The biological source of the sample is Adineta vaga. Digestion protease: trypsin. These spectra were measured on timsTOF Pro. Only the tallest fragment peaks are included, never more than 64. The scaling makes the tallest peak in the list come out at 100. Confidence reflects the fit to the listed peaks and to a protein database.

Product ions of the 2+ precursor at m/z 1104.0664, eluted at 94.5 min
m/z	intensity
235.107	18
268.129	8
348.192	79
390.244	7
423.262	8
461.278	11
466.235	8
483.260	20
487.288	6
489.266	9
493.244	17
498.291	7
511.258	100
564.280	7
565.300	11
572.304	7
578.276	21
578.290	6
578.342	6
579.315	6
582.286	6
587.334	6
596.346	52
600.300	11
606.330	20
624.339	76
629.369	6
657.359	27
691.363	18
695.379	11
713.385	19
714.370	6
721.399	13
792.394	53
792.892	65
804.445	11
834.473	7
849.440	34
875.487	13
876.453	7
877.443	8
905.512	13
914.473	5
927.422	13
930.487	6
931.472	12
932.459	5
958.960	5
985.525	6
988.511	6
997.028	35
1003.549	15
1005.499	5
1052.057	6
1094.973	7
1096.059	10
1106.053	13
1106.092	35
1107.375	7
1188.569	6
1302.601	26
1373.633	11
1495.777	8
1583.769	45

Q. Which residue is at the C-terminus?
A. It is lysine (K).

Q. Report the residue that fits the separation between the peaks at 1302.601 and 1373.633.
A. The gap comes to 71.032. The residue that fits is alanine (A), residue mass 71.037.

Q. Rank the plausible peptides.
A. SFLYLPLANEEC[Carbamidomethyl]IAYYIK (prob. 99%)

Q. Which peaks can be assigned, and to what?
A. 235.107 (b2), 348.192 (b3), 423.262 (y3), 483.260 (a4), 487.288 (internal-LYLP), 493.244 (b4-H2O), 511.258 (b4), 596.346 (a5), 606.330 (b5-H2O), 624.339 (b5), 657.359 (y5), 721.399 (b6), 792.394 (y13++), 792.892 (y13++ isotope), 834.473 (b7), 905.512 (b8), 930.487 (y7), 1188.569 (y9), 1302.601 (y10), 1373.633 (y11), 1583.769 (y13)

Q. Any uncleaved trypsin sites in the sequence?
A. There are none.